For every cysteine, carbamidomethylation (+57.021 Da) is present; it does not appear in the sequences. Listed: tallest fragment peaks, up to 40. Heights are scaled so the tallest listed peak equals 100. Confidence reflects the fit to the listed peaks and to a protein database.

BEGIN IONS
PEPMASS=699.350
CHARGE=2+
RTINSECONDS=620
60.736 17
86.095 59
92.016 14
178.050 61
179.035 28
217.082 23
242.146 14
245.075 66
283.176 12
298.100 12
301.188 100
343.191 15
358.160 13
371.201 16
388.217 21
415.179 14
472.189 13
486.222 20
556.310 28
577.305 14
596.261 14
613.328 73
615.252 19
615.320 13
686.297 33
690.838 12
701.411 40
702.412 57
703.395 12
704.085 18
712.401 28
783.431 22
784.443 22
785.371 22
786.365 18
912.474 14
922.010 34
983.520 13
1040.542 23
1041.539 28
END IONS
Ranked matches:
  N[Deamidated]ELGAEAVGPASPGK [99%]
Modified residues: deamidation on N1 | Cleavages seen: 10 of 14 | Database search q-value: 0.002 | Measured neutral mass: 1396.685 Da
Assigned peaks: 86.095 is immonium L/I, 217.082 is a2, 245.075 is b2, 283.176 is y3-H2O, 301.188 is y3, 358.160 is b3, 388.217 is y4, 415.179 is b4, 486.222 is b5, 556.310 is y6, 577.305 is y13^2, 613.328 is y7, 615.252 is b6, 686.297 is b7, 690.838 is p-NH3^2, 712.401 is y8, 783.431 is y9, 785.371 is b8, 912.474 is y10, 983.520 is y11, 1040.542 is y12, 1041.539 is y12 M+1

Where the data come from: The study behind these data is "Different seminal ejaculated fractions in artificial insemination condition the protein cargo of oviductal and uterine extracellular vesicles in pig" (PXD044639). Organism of origin: Sus scrofa domesticus. Peptides were generated by digestion with trypsin. Fragmentation was done with CID.